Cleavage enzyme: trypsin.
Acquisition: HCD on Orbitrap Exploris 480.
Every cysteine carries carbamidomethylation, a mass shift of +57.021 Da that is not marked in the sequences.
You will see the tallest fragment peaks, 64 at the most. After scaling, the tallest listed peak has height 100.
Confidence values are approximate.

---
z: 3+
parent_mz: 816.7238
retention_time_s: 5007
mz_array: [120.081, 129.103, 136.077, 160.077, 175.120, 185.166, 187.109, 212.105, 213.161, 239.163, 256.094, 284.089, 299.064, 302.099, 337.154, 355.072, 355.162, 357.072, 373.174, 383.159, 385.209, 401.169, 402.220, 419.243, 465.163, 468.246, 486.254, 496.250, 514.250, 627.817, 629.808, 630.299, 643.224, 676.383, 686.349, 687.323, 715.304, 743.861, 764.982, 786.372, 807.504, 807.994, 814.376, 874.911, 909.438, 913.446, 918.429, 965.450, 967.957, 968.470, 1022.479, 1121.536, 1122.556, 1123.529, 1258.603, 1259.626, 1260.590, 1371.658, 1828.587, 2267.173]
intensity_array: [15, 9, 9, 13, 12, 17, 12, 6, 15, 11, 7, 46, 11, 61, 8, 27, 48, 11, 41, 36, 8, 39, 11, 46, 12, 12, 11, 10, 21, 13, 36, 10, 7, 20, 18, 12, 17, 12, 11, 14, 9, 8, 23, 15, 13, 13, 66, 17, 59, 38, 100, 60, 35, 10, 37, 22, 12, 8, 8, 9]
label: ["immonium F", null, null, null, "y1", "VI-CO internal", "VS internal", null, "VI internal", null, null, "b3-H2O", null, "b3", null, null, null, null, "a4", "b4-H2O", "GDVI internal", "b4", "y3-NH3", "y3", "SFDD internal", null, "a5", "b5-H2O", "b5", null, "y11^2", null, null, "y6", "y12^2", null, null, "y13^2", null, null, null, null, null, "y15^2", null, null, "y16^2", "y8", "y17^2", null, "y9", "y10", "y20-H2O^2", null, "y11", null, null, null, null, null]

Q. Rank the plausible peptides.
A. EGDVIVSFDDLHVGCEGTVPFR
Match confidence: near certain, 99%

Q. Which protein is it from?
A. Protease Do-like 2, chloroplastic (DEGP2, O82261), residues 364 to 385 (not unique: other genes encoding it, 1).

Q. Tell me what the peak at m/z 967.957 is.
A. m/z 967.957: y17^2, the last 17 residues (VSFDDLHVGCEGTVPFR), charge 2+.

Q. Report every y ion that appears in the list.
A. y1, y3, y6, y8, y9, y10, y11, y12, y13, y15, y16 and y17.

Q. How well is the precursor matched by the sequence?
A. Using the theoretical m/z of 816.7215, one obtains an error of +2.8 ppm.